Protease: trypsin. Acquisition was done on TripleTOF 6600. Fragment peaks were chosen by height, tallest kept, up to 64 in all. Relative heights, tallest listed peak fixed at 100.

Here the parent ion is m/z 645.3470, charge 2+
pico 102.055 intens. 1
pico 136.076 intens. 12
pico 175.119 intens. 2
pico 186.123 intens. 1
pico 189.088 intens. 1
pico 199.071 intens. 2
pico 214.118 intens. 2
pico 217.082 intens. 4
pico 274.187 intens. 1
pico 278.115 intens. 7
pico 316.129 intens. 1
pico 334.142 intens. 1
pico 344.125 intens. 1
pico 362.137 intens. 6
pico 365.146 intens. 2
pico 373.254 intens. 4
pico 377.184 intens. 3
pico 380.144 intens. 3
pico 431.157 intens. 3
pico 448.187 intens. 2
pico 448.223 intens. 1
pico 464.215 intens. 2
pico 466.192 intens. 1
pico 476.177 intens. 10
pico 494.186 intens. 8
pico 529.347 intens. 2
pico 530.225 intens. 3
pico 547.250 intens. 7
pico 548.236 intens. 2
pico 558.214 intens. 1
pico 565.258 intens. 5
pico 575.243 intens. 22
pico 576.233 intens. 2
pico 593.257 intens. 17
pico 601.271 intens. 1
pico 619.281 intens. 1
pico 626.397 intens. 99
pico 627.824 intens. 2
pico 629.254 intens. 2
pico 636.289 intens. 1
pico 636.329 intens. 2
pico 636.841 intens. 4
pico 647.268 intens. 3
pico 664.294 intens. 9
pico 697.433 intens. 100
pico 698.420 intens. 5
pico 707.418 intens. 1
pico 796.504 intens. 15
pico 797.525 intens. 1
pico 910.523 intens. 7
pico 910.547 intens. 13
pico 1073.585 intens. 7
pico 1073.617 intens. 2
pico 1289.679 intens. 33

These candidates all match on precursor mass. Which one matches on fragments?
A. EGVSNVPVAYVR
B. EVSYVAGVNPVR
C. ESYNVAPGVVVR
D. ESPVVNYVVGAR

It's C: ESYNVAPGVVVR.

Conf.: confident, 99%
Fragment annotation:
697.433: y7
626.397: y6
1289.679: precursor
575.243: b5-H2O
593.257: b5
796.504: y8
910.547: y9
136.076: immonium Y
476.177: b4-H2O
664.294: b6
494.186: b4
278.115: internal YN
362.137: b3-H2O
565.258: a5
373.254: y3
217.082: b2
636.841: precursor-NH3^2
377.184: internal YNV
380.144: b3
647.268: b6-NH3
1073.617: y10
199.071: b2-H2O
529.347: y5
576.233: b5-NH3
175.119: y1
365.146: internal SYN
214.118: internal NV
464.215: internal SYNV
274.187: y2
102.055: a1
189.088: a2
186.123: internal NV-CO
466.192: a4